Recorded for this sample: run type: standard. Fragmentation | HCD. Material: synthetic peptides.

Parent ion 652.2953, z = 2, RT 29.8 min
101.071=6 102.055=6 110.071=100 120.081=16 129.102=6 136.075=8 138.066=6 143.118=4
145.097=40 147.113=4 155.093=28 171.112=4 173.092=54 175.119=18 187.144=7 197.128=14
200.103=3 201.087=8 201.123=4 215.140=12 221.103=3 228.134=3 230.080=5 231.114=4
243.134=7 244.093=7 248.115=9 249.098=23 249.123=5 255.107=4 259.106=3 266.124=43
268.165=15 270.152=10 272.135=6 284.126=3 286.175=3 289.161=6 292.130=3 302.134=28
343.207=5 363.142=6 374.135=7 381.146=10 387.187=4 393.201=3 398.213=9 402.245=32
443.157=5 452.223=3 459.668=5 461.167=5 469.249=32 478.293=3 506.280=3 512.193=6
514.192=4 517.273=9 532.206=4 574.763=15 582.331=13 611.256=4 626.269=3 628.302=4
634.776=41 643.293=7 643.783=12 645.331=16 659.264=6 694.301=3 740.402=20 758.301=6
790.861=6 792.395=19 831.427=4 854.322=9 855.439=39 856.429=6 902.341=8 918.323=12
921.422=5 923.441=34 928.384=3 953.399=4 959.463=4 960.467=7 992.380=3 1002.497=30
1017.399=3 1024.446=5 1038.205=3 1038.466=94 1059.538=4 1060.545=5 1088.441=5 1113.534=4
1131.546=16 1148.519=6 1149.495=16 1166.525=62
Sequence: HQDMFQDLNR
Posterior probability: 99%
PTMs: none
Molecular formula: C54H82N18O18S
Theoretical neutral mass: 1302.5775 Da
Cleavages seen: 9 of 9
Neutral mass: 1302.576 Da
Order not shown by the fragments: none
Peak annotations: 101.071 = Q immonium | 110.071 = H immonium | 120.081 = F immonium | 175.119 = y1+ | 228.134 = int LN | 244.093 = int QD | 248.115 = b2-H2O+ | 249.098 = b2-NH3+ | 266.124 = b2+ | 272.135 = y2-NH3+ | 289.161 = y2+ | 363.142 = b3-H2O+ | 402.245 = y3+ | 512.193 = b4+ | 517.273 = y4+ | 574.763 = y9-H2O++ | 628.302 = y5-NH3+ | 643.293 = p-H2O++ | 643.783 = p-NH3++ | 645.331 = y5+ | 659.264 = b5+ | 792.395 = y6+ | 902.341 = b7+ | 923.441 = y7+ | 1038.466 = y8+ | 1148.519 = y9-H2O+ | 1149.495 = y9-NH3+ | 1166.525 = y9+